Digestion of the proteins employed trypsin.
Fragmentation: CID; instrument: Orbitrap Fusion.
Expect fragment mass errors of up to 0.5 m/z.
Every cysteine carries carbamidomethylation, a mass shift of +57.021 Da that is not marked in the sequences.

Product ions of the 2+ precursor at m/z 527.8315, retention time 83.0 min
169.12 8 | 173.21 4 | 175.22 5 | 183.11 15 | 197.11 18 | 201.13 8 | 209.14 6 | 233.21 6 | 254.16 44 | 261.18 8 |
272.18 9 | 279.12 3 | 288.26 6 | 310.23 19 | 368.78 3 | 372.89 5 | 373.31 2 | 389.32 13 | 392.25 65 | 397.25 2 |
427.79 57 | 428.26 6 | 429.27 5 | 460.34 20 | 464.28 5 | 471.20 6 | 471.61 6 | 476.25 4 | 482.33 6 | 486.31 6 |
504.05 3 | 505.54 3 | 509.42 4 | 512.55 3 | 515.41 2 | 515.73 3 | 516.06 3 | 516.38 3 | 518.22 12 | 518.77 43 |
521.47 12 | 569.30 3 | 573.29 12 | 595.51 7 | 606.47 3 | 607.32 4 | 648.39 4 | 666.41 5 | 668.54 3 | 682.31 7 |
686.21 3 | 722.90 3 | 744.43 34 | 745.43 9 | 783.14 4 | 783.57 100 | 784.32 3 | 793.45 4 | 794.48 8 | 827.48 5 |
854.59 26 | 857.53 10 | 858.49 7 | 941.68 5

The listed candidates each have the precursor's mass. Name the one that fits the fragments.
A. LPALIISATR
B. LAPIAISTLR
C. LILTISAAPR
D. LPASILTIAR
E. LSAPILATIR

The answer is E, LSAPILATIR. A count of matched b and y ions gives 3 for A, 7 for B, 5 for C, 9 for D and 18 for E.

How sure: 0.99
Peak identities: 175.22 [y1], 288.26 [y2], 389.32 [y3], 460.34 [y4], 573.29 [y5], 783.57 [y7], 392.25 [y7(2+)], 854.59 [y8], 427.79 [y8(2+)], 941.68 [y9], 201.13 [b2], 272.18 [b3], 482.33 [b5], 595.51 [b6], 666.41 [b7], 668.54 [y6-H2O], 183.11 [b2-H2O], 254.16 [b3-H2O], 464.28 [b5-H2O], 648.39 [b7-H2O], 173.21 [a2], 518.77 [prec-H2O(2+)]